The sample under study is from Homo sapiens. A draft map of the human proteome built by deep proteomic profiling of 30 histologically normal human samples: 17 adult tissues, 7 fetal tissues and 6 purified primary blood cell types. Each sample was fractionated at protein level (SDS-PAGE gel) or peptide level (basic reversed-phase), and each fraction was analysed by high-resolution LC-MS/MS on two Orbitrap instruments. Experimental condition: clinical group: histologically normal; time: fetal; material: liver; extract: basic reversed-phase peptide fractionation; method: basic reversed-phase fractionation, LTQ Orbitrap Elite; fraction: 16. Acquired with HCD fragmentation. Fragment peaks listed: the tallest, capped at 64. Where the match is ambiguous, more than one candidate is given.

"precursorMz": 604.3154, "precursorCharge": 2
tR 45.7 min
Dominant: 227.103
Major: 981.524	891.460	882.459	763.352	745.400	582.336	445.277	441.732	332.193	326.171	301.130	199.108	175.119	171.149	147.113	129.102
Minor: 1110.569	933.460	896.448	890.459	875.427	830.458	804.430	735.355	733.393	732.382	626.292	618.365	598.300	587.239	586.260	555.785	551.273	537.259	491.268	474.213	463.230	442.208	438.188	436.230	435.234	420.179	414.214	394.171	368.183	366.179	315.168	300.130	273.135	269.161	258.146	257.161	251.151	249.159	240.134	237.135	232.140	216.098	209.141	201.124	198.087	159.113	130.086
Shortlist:
  PEVHYHLGQK, 99%
Molecular formula: C55H82N16O15; Calculated monoisotopic mass: 1206.6146 Da; Error: +1.4 ppm; Matched intensity: 69%; Taxon: Homo sapiens; Neutral mass: 1206.616 Da; Residues whose order the peaks leave open: none
Fragment assignments: 129.102 [y1-H2O], 130.086 [y1-NH3], 147.113 [y1], 199.108 [a2], 209.141 [VH-CO internal], 227.103 [b2], 237.135 [VH internal], 251.151 [HL internal], 257.161 [y2-H2O], 258.146 [y2-NH3], 273.135 [HY-CO internal], 301.130 [HY internal], 315.168 [y3-NH3], 326.171 [b3], 332.193 [y3], 366.179 [EVH internal], 414.214 [YHL internal], 435.234 [a4], 436.230 [HLGQ internal], 438.188 [HYH internal], 441.732 [y7^2+], 445.277 [y4], 463.230 [b4], 491.268 [y8^2+], 537.259 [VHYH internal], 551.273 [HYHL internal], 555.785 [y9^2+], 582.336 [y5], 598.300 [a5], 626.292 [b5], 735.355 [a6], 745.400 [y6], 763.352 [b6], 882.459 [y7], 933.460 [b8], 981.524 [y8], 1110.569 [y9]